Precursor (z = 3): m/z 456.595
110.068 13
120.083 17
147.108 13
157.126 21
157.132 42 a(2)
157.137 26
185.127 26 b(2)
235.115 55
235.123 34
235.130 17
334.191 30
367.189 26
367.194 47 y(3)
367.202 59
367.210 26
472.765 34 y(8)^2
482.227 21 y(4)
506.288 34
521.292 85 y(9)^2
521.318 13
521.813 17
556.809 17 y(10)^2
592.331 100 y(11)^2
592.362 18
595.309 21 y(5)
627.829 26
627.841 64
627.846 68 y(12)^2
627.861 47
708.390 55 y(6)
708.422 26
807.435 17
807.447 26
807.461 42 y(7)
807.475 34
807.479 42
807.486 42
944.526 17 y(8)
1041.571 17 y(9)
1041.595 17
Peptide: LAAAPHVIIDGYK 99%
Monoisotopic mass: 1366.7609 Da | Matched intensity: 44% | Backbone bonds with an ion: 10 of 12 | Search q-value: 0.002 | Taxon: Chlamydomonas reinhardtii

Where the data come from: Taxonomy: Chlamydomonas reinhardtii. enzyme=trypsin. Instrument for these spectra: TripleTOF 5600.